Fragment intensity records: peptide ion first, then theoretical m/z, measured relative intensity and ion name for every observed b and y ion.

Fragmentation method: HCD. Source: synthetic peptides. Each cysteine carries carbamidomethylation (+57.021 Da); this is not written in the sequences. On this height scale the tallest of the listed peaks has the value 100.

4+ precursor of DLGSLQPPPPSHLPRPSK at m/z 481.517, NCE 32
- 147.113[10] y(1)
- 229.118[19] b(2)
- 234.145[1] y(2)
- 286.140[6] b(3)
- 331.198[2] y(3)
- 340.198[1] y(9)+++
- 372.549[2] y(10)+++
- 373.172[10] b(4)
- 404.900[5] y(11)+++
- 417.751[3] y(7)++
- 437.251[23] y(12)+++
- 461.267[2] y(8)++
- 486.256[8] b(5)
- 509.793[19] y(9)++
- 558.320[86] y(10)++
- 584.352[22] y(5)
- 606.846[68] y(11)++
- 614.314[7] b(6)
- 655.372[100] y(12)++
- 808.420[1] b(8)
- 834.494[2] y(7)
- 921.526[1] y(8)
- 1018.579[8] y(9)
- 1115.632[11] y(10)
- 1212.685[1] y(11)

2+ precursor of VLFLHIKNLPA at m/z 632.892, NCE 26
- 187.108[100] y(2)
- 213.160[15] b(2)
- 300.192[5] y(3)
- 360.228[15] b(3)
- 396.740[6] y(7)++
- 453.282[4] y(8)++
- 473.312[3] b(4)
- 483.300[5] b(8)++
- 526.816[19] y(9)++
- 539.842[9] b(9)++
- 542.330[8] y(5)
- 583.358[5] y(10)++
- 588.369[16] b(10)++
- 610.371[11] b(5)
- 655.414[8] y(6)
- 723.455[12] b(6)
- 792.473[17] y(7)
- 851.550[5] b(7)
- 905.557[7] y(8)
- 965.593[10] b(8)
- 1052.625[7] y(9)
- 1078.677[76] b(9)

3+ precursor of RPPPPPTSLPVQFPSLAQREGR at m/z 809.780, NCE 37
- 175.119[92] y(1)
- 181.095[17] y(3)++
- 224.637[17] b(4)++
- 232.140[53] y(2)
- 254.161[40] b(2)
- 273.163[24] b(5)++
- 507.278[36] y(9)++
- 545.319[14] b(5)
- 580.812[18] y(10)++
- 644.841[16] y(11)++
- 645.343[16] y(5)
- 742.902[53] y(13)++
- 829.464[15] y(7)
- 830.452[43] b(8)
- 942.010[20] y(17)++
- 943.536[100] b(9)
- 990.537[50] y(18)++
- 1013.549[42] y(9)
- 1034.078[16] b(19)++
- 1039.063[63] y(19)++
- 1087.589[23] y(20)++
- 1136.116[22] y(21)++
- 1139.657[24] b(11)

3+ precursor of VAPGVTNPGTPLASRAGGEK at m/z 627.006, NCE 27
- 147.113[5] y(1)
- 171.113[23] b(2)
- 268.166[2] b(3)
- 325.187[6] b(4)
- 424.255[5] b(5)
- 493.275[20] y(10)++
- 572.309[3] y(12)++
- 620.836[86] y(13)++
- 677.857[29] y(14)++
- 704.369[3] y(7)
- 728.381[70] y(15)++
- 775.406[7] y(8)
- 777.915[12] y(16)++
- 806.426[44] y(17)++
- 854.952[100] y(18)++
- 890.471[3] y(19)++
- 985.543[18] y(10)
- 1240.664[3] y(13)

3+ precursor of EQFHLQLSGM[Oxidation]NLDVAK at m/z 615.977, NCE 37
- 147.113[72] y(1)
- 159.113[1] y(3)++
- 218.150[99] y(2)
- 258.108[19] b(2)
- 317.218[70] y(3)
- 392.193[6] b(6)++
- 403.707[6] y(7)++
- 405.177[8] b(3)
- 432.245[78] y(4)
- 448.735[1] b(7)++
- 475.734[1] y(9)++
- 520.762[1] b(9)++
- 542.236[35] b(4)
- 545.329[38] y(5)
- 596.306[3] y(11)++
- 655.320[54] b(5)
- 659.372[57] y(6)
- 707.843[1] b(12)++
- 721.377[2] y(13)++
- 765.356[100] b(13)++
- 783.378[39] b(6)
- 806.408[8] y(7)
- 863.429[21] y(8)
- 896.462[9] b(7)
- 950.461[18] y(9)
- 983.495[2] b(8)
- 1040.516[4] b(9)
- 1063.545[4] y(10)
- 1191.604[1] y(11)
- 1304.688[1] y(12)

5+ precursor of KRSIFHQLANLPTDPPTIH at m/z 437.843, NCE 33
- 156.077[100] y(1)
- 234.134[3] y(4)++
- 257.154[1] b(6)+++
- 269.161[19] y(2)
- 282.661[26] y(5)++
- 285.203[1] b(2)
- 299.840[2] b(7)+++
- 337.535[1] b(8)+++
- 361.214[1] b(9)+++
- 370.208[15] y(3)
- 385.227[10] b(6)++
- 399.228[4] b(10)+++
- 436.923[1] b(11)+++
- 439.224[1] y(8)++
- 449.256[23] b(7)++
- 467.261[23] y(4)
- 469.274[1] b(12)+++
- 505.798[15] b(8)++
- 541.317[21] b(9)++
- 564.314[29] y(5)
- 598.338[54] b(10)++
- 632.388[4] b(5)
- 654.880[12] b(11)++
- 679.341[1] y(6)
- 769.447[3] b(6)
- 897.505[1] b(7)

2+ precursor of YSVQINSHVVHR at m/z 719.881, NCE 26
- 175.119[31] y(1)
- 251.103[21] b(2)
- 312.178[41] y(2)
- 350.171[5] b(3)
- 411.246[42] y(3)
- 478.230[30] b(4)
- 481.270[7] y(8)++
- 510.315[19] y(4)
- 545.299[54] y(9)++
- 591.314[12] b(5)
- 594.833[78] y(10)++
- 638.349[45] y(11)++
- 647.374[23] y(5)
- 734.406[29] y(6)
- 848.449[100] y(7)
- 929.448[15] b(8)
- 961.533[63] y(8)
- 1028.516[22] b(9)
- 1089.591[36] y(9)
- 1127.584[22] b(10)
- 1264.643[21] b(11)

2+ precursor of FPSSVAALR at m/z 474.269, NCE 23
- 175.119[2] y(1)
- 245.128[18] b(2)
- 265.176[1] y(5)++
- 288.203[1] y(2)
- 308.692[1] y(6)++
- 332.160[4] b(3)
- 352.208[2] y(7)++
- 359.240[3] y(3)
- 400.735[100] y(8)++
- 419.193[2] b(4)
- 430.277[10] y(4)
- 518.261[2] b(5)
- 529.346[4] y(5)
- 589.298[1] b(6)
- 616.378[5] y(6)
- 660.335[1] b(7)
- 703.410[19] y(7)
- 773.419[1] b(8)
- 800.462[4] y(8)

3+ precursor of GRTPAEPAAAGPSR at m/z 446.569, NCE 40
- 158.092[8] b(3)++
- 175.119[39] y(1)
- 180.106[7] y(3)++
- 315.172[19] y(7)++
- 315.178[19] b(3)
- 355.185[24] b(7)++
- 359.204[17] y(3)
- 363.698[7] y(8)++
- 390.704[6] b(8)++
- 416.225[55] y(4)
- 483.267[37] b(5)
- 487.262[56] y(5)
- 558.299[82] y(6)
- 612.310[100] b(6)
- 629.337[42] y(7)
- 726.389[28] y(8)
- 780.400[13] b(8)

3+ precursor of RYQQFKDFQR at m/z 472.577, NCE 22
- 175.119[16] y(1)
- 224.619[4] b(3)++
- 283.140[3] y(4)++
- 288.648[13] b(4)++
- 303.178[6] y(2)
- 320.172[8] b(2)
- 347.188[21] y(5)++
- 362.182[3] b(5)++
- 420.722[18] y(6)++
- 426.230[2] b(6)++
- 448.230[24] b(3)
- 450.246[44] y(3)
- 483.743[62] b(7)++
- 484.751[6] y(7)++
- 548.780[2] y(8)++
- 557.277[5] b(8)++
- 565.273[100] y(4)
- 576.289[50] b(4)
- 621.307[5] b(9)++
- 630.312[10] y(9)++
- 693.368[30] y(5)
- 723.357[45] b(5)
- 840.436[9] y(6)
- 851.452[3] b(6)

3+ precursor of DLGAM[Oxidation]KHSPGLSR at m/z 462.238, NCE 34
- 175.119[11] y(1)
- 229.118[24] b(2)
- 262.151[4] y(2)
- 265.158[36] y(5)++
- 286.140[9] b(3)
- 308.674[6] y(6)++
- 357.177[2] b(4)
- 375.235[4] y(3)
- 377.204[12] y(7)++
- 385.187[8] b(7)++
- 428.703[7] b(8)++
- 432.257[23] y(4)
- 441.251[11] y(8)++
- 514.769[11] y(9)++
- 529.309[78] y(5)
- 550.287[9] y(10)++
- 562.282[1] b(11)++
- 578.798[100] y(11)++
- 616.341[40] y(6)
- 635.340[2] y(12)++
- 753.400[33] y(7)
- 856.398[1] b(8)
- 881.495[4] y(8)

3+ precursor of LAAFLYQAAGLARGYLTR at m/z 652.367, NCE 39
- 175.119[52] y(1)
- 185.128[100] b(2)
- 256.166[48] b(3)
- 276.167[4] y(2)
- 403.234[7] b(4)
- 418.741[2] y(7)++
- 503.793[7] y(9)++
- 539.312[13] y(10)++
- 574.830[24] y(11)++
- 609.336[12] y(5)
- 638.860[40] y(12)++
- 720.391[93] y(13)++
- 776.933[58] y(14)++
- 850.468[37] y(15)++
- 885.986[36] y(16)++
- 921.505[20] y(17)++

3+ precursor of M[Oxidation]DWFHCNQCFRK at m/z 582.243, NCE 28
- 147.113[12] y(1)
- 263.070[30] b(2)
- 303.214[4] y(2)
- 305.660[2] y(4)++
- 369.689[3] y(5)++
- 426.711[5] y(6)++
- 447.157[2] b(6)++
- 449.149[19] b(3)
- 450.282[11] y(3)
- 504.179[3] b(7)++
- 506.726[25] y(7)++
- 568.208[5] b(8)++
- 575.256[91] y(8)++
- 596.217[3] b(4)
- 610.313[24] y(4)
- 648.790[100] y(9)++
- 738.372[7] y(5)
- 741.830[89] y(10)++
- 799.343[58] y(11)++
- 852.414[8] y(6)
- 1012.445[9] y(7)
- 1149.504[3] y(8)